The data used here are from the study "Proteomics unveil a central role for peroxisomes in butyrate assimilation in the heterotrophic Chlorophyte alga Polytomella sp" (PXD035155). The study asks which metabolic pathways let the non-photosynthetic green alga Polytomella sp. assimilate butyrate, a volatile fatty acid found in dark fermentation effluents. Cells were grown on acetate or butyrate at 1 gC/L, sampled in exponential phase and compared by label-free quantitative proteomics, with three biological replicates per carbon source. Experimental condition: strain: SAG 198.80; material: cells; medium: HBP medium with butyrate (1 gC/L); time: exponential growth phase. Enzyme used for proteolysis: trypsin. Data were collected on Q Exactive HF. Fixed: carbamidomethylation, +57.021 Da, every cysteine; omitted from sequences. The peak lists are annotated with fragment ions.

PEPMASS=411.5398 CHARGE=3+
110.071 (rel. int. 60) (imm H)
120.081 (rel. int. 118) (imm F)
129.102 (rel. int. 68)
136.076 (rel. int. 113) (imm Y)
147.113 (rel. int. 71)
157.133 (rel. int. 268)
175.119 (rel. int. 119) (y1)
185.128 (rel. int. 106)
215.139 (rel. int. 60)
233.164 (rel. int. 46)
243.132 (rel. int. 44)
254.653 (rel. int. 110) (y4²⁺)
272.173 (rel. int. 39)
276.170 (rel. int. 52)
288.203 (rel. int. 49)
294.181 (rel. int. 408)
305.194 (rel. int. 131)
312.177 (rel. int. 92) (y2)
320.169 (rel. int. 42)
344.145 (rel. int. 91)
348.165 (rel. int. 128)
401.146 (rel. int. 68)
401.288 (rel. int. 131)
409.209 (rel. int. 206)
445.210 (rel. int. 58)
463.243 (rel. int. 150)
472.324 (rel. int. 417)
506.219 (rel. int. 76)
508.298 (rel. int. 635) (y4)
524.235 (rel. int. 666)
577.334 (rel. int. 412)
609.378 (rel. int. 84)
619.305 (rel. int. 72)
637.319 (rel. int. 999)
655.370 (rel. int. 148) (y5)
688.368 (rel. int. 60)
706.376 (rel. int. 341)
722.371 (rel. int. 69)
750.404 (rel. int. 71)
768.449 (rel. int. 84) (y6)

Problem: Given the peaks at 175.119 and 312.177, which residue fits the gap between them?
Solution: The spacing of 137.058 matches histidine (H), whose residue mass is 137.059.

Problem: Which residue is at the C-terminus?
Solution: That is arginine (R).

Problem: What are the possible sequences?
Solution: EDGYLFPVHR
P(correct): 99%

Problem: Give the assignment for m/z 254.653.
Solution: m/z 254.653 represents y4²⁺, namely the last 4 residues (PVHR), charge 2+.

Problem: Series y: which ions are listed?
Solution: y1, y2, y4, y5 and y6.